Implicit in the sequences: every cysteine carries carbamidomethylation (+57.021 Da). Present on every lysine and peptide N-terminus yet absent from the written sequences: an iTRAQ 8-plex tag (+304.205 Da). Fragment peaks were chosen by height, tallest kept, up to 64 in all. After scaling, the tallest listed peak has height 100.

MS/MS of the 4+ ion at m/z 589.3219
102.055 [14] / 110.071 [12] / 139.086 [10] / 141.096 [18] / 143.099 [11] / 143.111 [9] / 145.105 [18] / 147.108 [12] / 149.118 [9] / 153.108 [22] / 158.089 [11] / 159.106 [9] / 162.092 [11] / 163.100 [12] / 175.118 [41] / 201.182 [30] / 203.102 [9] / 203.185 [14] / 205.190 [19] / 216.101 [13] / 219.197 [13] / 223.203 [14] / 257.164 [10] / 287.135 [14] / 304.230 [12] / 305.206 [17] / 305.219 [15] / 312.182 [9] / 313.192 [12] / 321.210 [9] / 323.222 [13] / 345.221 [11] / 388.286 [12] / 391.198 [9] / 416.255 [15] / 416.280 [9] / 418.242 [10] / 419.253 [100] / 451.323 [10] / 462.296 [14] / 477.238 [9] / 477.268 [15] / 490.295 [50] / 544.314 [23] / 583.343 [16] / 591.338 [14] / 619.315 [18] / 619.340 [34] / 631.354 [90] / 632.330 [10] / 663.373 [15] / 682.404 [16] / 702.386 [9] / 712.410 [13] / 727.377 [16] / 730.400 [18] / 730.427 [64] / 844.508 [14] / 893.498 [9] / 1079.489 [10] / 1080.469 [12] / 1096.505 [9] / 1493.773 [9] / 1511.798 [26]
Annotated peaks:
175.118: y1+ +R
345.221: y3+ +AV
416.255: y4+ +A
544.314: y5+ +Q
631.354: y6+ +S
730.427: y7+ +V
419.253: b1+ +N
490.295: b2+ +A
619.340: b3+ +E
1079.489: b7+
1511.798: b8+ +K
158.089: y1-NH3+
257.164: y2-NH3+
712.410: y7-H2O+
1493.773: b8-H2O+
462.296: a2+
591.338: a3+
287.135: internal SQA
102.055: immonium E
Proposed peptides: {"NAETEDDKIVSQAAVR": 0.99}
Formula: C85[13C]14H168N28[15N]2O35; Monoisotopic mass: 2353.2699 Da; Precursor error: -4.8 ppm; Matched intensity: 49%; Measured neutral mass: 2353.258 Da; Stretches of unproven order: T4-D7, A14-V15

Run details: Sample species: Felis catus. Recorded for this sample: time: 7 days post-infection. Protease used: trypsin. Source instrument: TripleTOF 5600.